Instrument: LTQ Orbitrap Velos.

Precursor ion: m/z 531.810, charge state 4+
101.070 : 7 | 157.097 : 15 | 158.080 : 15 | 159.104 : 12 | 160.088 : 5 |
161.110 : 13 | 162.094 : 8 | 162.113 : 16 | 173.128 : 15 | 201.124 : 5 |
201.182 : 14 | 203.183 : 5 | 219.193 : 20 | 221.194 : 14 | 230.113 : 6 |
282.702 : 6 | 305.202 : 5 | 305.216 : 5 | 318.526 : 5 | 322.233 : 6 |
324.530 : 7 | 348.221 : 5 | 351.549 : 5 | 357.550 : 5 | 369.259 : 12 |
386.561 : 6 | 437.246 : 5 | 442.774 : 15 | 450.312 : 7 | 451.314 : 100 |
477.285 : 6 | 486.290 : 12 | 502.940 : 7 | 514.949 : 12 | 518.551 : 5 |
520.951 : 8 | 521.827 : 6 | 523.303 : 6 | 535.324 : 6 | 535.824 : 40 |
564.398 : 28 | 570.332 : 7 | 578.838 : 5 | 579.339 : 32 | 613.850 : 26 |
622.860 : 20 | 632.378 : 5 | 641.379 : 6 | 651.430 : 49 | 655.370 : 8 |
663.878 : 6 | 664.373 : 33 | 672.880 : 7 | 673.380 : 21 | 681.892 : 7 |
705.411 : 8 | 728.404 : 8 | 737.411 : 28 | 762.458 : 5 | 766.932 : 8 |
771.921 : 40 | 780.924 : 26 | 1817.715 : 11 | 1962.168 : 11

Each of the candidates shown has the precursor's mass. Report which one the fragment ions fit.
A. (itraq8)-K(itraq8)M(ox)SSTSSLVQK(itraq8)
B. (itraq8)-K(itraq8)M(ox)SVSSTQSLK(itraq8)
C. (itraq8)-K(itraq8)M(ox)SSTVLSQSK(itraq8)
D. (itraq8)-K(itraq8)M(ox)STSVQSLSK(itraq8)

B, peptide (itraq8)-K(itraq8)M(ox)SVSSTQSLK(itraq8).

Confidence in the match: 99%
Fragment matches: {"451.314": "y1", "651.430": "y3", "771.921": "b9-H2O^2", "535.824": "b4^2", "664.373": "b7-H2O^2", "579.339": "b5^2", "564.398": "y2", "737.411": "b8^2", "613.850": "b6-H2O^2", "780.924": "b9^2", "673.380": "b7^2", "622.860": "b6^2", "442.774": "b2^2", "173.128": "internal SL-CO", "369.259": "b1^2", "486.290": "b3^2", "728.404": "b8-H2O^2", "570.332": "b5-H2O^2", "101.070": "immonium Q", "477.285": "b3-H2O^2", "282.702": "y2^2", "230.113": "internal TQ", "762.458": "y4-NH3", "305.216": "intact tag", "201.124": "internal SL"}